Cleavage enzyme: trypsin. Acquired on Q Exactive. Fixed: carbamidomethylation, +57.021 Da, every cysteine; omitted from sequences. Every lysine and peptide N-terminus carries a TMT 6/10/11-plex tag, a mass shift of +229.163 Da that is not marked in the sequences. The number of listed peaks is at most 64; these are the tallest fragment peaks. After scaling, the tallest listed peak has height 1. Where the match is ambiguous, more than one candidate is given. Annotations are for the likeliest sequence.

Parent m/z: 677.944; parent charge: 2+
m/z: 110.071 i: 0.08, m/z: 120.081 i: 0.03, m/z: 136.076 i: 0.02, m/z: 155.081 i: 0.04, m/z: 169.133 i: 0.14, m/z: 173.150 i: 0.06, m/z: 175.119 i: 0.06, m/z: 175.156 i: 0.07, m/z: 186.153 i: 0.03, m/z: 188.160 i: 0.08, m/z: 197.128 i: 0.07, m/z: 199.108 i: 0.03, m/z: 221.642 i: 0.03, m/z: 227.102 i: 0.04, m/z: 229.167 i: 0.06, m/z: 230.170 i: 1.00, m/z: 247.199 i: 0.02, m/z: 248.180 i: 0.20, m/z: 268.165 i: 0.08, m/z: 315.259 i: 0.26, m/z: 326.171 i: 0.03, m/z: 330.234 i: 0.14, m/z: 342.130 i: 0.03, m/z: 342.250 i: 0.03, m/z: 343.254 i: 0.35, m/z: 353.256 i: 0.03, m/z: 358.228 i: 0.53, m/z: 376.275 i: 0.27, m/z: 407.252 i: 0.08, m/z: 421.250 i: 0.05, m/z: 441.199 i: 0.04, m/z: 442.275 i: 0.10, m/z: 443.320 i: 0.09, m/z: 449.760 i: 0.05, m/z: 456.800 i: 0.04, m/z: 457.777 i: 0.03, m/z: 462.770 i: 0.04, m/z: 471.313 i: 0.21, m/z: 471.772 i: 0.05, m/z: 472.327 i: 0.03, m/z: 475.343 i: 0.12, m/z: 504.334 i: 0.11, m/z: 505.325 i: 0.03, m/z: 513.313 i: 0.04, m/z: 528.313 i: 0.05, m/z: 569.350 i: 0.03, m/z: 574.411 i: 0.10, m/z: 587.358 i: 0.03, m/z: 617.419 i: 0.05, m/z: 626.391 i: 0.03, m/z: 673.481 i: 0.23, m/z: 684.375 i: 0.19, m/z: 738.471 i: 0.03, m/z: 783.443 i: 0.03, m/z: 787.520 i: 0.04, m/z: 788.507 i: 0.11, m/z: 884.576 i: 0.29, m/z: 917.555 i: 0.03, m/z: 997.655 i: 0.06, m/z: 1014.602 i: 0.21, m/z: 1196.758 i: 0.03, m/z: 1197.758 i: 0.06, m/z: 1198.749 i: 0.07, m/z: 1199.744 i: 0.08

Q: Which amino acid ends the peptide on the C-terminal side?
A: K = lysine.

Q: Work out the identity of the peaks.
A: 230.170 whole tag, 268.165 internal IPG, 330.234 a1, 358.228 b1, 376.275 y1, 443.320 a2, 471.313 b2, 504.334 y2, 617.419 y3, 738.471 b5, 787.520 y5, 884.576 y6, 997.655 y7

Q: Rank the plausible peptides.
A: QIPGLIQK, 0.99